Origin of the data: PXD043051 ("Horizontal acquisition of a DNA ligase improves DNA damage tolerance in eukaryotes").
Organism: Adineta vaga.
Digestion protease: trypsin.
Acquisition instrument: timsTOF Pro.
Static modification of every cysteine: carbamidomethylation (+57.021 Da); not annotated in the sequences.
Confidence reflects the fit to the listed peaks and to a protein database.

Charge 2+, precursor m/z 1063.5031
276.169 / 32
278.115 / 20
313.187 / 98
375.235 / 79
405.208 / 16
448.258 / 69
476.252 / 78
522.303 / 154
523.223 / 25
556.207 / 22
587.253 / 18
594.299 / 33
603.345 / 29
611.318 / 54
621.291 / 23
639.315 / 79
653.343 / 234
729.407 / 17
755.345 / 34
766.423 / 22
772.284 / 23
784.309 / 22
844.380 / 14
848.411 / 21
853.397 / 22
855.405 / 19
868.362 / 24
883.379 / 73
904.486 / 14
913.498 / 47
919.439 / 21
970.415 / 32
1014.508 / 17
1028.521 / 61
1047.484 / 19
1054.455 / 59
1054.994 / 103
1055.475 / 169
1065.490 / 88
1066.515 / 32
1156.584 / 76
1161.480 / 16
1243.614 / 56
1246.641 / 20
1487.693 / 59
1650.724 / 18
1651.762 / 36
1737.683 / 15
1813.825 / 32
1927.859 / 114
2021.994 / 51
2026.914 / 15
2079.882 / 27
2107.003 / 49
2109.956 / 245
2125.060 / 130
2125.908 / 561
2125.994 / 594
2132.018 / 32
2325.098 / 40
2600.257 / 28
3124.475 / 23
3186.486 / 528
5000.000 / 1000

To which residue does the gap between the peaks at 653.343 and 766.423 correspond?
A gap of 113.080 fits leucine or isoleucine (L/I), residue mass 113.084.

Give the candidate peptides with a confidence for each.
#1 VVNYYDESQDFIMFVTR	99%

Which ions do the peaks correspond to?
276.169 y2 | 313.187 b3 | 375.235 y3 | 448.258 a4 | 476.252 b4 | 522.303 y4 | 556.207 internal NYYD | 611.318 a5 | 639.315 b5 | 653.343 y5 | 766.423 y6 | 883.379 b7 | 913.498 y7 | 970.415 b8 | 1028.521 y8 | 1054.994 precursor-NH3 2+ | 1156.584 y9 | 1243.614 y10 | 1487.693 y12 | 1813.825 y14 | 1927.859 y15 | 2026.914 y16 | 2125.994 precursor

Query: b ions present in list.
b3, b4, b5, b7 and b8.

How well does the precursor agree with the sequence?
Computed m/z 1063.4986, giving +4.2 ppm error.

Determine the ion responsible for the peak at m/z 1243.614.
It is y10 at m/z 1243.614: the last 10 residues (SQDFIMFVTR), charge 1+.

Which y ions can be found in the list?
y2, y3, y4, y5, y6, y7, y8, y9, y10, y12, y14, y15 and y16.